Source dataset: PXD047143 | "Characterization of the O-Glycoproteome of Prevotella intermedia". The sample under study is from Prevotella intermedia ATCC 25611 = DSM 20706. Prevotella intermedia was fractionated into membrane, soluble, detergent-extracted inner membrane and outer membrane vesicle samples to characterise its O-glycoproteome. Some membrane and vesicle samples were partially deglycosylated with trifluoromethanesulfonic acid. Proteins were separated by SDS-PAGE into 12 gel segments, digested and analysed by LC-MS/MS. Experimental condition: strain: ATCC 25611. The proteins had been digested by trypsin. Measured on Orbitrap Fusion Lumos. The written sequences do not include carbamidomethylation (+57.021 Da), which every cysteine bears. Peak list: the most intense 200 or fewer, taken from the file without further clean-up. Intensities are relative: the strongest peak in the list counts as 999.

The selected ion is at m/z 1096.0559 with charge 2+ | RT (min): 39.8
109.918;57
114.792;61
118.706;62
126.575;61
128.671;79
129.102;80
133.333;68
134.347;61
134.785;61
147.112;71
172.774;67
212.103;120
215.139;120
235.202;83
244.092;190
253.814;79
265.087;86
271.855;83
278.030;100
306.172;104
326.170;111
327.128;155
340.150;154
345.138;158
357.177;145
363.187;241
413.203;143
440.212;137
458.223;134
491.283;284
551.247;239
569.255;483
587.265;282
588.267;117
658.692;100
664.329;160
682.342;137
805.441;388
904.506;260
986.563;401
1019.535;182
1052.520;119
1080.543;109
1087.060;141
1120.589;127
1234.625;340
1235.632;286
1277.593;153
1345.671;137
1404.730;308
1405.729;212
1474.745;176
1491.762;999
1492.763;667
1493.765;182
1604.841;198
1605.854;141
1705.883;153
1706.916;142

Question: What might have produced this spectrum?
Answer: ELDQTISGLNTDVSNLKTDK
Confidence: confident
Runners-up: none in contention

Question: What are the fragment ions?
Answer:
y14 1491.762
y14+i 1492.763
b5-H2O 569.255
y7 805.441
y11 1234.625
y13 1404.730
y11+i 1235.632
y4 491.283
b5 587.265
y8 904.506
y3 363.187
y13+i 1405.729
y15 1604.841
internal-DQ 244.092
y14+2i 1493.765
y9 1019.535
y14-NH3 1474.745
internal-DQT 345.138
internal-DQT-H2O 327.128
b3-H2O 340.150
y16 1705.883
internal-LDQ 357.177
parent-H2O(2+) 1087.060
y15+i 1605.854
b6-H2O 682.342
internal-LDQT 458.223
y10 1120.589
a2 215.139
b5+i 588.267
y1-H2O 129.102
y1 147.112

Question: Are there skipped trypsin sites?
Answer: 1 found, after K17.

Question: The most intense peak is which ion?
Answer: Identity of m/z 1491.762: y14 - the last 14 residues (SGLNTDVSNLKTDK), charge 1+.

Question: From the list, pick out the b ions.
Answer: b5.

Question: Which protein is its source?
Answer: Phosphonate ABC transporter phosphate-binding periplasmic component (CTI18_05415, A0A1P8JM30), residues 153 to 172; the same sequence is also encoded elsewhere (other genes: 5).